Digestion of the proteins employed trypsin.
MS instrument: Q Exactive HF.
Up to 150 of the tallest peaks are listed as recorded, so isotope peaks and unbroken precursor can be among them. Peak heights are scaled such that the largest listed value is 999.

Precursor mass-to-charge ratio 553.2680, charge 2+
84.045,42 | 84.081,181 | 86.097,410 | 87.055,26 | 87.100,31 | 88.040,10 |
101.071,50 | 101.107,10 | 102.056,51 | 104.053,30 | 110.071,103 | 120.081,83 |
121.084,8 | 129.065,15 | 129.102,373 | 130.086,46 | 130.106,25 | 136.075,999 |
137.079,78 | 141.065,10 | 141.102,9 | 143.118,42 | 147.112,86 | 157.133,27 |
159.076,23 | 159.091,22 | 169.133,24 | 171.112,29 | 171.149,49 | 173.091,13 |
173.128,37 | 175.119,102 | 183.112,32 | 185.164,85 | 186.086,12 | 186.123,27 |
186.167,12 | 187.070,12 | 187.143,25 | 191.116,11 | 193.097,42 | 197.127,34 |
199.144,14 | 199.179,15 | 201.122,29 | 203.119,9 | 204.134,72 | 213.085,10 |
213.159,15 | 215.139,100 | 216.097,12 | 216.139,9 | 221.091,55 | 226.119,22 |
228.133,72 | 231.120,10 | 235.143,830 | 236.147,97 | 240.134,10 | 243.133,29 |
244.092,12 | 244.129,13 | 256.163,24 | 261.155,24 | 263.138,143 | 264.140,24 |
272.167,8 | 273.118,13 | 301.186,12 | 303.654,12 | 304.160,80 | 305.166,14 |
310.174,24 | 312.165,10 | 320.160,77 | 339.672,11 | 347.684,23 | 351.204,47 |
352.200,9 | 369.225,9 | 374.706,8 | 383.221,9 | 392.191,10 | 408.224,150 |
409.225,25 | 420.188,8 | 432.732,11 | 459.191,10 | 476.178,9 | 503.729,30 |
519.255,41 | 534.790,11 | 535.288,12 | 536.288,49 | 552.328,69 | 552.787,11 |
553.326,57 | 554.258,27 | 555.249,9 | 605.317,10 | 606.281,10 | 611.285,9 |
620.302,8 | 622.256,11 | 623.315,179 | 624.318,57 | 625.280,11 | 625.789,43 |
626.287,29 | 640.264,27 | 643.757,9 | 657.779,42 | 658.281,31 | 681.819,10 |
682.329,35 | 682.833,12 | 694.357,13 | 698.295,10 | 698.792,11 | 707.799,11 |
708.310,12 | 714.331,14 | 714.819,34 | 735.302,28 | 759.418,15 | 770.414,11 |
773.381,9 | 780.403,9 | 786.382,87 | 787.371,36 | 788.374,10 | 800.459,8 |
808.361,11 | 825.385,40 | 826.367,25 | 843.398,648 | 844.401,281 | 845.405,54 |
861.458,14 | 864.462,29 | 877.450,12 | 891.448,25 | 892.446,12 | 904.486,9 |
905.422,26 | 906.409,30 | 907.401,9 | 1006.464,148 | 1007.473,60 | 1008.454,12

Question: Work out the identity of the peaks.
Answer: 147.112: y1+, 204.134: y2+, 351.204: y3+, 408.224: y4+, 536.288: y5+, 623.315: y6+, 312.165: y6++, 786.382: y7+, 843.398: y8+, 1006.464: y9+, 503.729: y9++, 263.138: b2+, 320.160: b3+, 129.102: y1-H2O+, 130.086: y1-NH3+, 186.123: y2-H2O+, 519.255: y5-NH3+, 606.281: y6-NH3+, 825.385: y8-H2O+, 826.367: y8-NH3+, 235.143: a2+, 186.086: QG internal, 193.097: YG-CO internal, 216.097: SQ internal, 221.091: YG internal, 273.118: SQG internal, 420.188: SQGF internal, 84.045: immonium Q-NH3, 84.081: immonium K-NH3, 101.071: immonium Q, 101.107: immonium K, 120.081: immonium F, 136.075: immonium Y, 121.084: immonium F M+1, 130.106: y1-H2O+ M+1, 137.079: immonium Y M+1, 236.147: a2+ M+1, 264.140: b2+ M+1, 409.225: y4+ M+1, 624.318: y6+ M+1, 844.401: y8+ M+1, 845.405: y8+ M+2, 1007.473: y9+ M+1

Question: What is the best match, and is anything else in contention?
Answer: VYGYSQGFGK
Posterior probability: 0.99

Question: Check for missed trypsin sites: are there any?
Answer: No, none.

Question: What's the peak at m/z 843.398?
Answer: The peak at m/z 843.398 is the ion y8+, which here means the last 8 residues (GYSQGFGK), charge 1+.